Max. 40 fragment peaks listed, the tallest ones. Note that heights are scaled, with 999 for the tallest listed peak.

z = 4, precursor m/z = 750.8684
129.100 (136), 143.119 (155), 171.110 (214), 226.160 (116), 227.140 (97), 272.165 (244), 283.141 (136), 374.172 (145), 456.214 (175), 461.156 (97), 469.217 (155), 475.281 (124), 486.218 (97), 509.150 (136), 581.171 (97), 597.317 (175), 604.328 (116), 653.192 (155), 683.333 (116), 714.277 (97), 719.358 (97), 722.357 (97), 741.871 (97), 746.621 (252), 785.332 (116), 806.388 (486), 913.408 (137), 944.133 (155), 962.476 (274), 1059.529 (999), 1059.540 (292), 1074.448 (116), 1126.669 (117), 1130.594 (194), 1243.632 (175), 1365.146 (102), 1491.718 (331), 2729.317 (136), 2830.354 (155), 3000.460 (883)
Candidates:
1. VATPANWKPGEC(gsh)VVIAPGVSDEEAKK - 0.35
Fragment annotation: a2 = 143.119; b2 = 171.110; b3 = 272.165; int(PAN) = 283.141; int(PANW) = 469.217; y4 = 475.281; int(PANWK) = 597.317; y5 = 604.328; y6 = 719.358; b7-H2O = 722.357; parent-NH3 4+ = 746.621; y7 = 806.388; y24 3+ = 944.133; y9 = 962.476; y10 = 1059.529; y12 = 1243.632; y23 2+ = 1365.146; y23 = 2729.317; y24 = 2830.354

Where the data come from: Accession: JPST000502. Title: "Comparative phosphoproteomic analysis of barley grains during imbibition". Experimental condition: organism: Hordeum vulgare; strain: Golden Promise; material: embryo; extract: phosphopeptide enrichment (HAMMOC, titania). Protease: trypsin. Mass spectrometer: TripleTOF 5600.